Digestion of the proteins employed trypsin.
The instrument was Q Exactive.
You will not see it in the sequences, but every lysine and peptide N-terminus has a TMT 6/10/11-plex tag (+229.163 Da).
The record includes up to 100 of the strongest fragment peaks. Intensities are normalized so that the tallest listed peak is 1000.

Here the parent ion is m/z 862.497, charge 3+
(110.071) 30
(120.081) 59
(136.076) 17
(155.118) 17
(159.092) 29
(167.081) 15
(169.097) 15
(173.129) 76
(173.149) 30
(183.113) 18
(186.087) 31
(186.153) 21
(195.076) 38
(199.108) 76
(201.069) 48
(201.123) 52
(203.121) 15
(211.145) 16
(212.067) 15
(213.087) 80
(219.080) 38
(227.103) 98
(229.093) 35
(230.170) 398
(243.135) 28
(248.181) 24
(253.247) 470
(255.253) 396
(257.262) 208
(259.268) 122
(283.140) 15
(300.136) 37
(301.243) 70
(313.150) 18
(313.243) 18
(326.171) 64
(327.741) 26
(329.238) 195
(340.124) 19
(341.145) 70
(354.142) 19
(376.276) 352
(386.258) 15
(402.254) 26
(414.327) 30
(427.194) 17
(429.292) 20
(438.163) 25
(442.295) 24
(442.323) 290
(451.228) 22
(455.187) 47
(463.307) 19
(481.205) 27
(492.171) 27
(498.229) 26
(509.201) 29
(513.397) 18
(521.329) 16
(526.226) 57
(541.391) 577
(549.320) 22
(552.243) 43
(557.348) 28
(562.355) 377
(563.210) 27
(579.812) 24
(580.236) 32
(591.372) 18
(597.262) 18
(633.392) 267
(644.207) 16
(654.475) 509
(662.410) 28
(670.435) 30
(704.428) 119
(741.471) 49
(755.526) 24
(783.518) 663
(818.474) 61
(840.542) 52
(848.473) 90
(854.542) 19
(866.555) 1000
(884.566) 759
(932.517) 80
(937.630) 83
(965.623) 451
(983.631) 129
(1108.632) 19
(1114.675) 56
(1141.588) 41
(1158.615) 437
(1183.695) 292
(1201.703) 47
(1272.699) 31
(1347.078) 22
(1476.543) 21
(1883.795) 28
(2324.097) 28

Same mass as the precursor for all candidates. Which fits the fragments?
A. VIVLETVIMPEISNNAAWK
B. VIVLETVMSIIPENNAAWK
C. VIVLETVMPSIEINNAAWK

B = VIVLETVMSIIPENNAAWK.

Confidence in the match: 0.99
Matched peaks: 159.092 is Imm-W, 173.129 is int. TV-CO, 183.113 is int. TV-H2O, 186.087 is int. NA, 199.108 is int. PE-CO, 201.069 is int. MS-H2O, 201.123 is int. TV, 211.145 is int. IP, 219.080 is int. MS, 227.103 is int. PE, 229.093 is int. NN, 230.170 is tag ion, 243.135 is int. LE, 301.243 is a1, 329.238 is b1, 341.145 is int. PEN, 376.276 is y1, 414.327 is a2, 442.323 is b2, 455.187 is int. PENN, 513.397 is a3, 526.226 is int. PENNA, 541.391 is b3, 562.355 is y2, 579.812 is y8^2, 597.262 is int. PENNAA, 633.392 is y3, 654.475 is b4, 704.428 is y4, 755.526 is a5, 783.518 is b5, 818.474 is y5, 866.555 is b6-H2O, 884.566 is b6, 932.517 is y6, 965.623 is b7-H2O, 983.631 is b7, 1114.675 is b8, 1141.588 is y8-NH3, 1158.615 is y8, 1183.695 is b9-H2O, 1201.703 is b9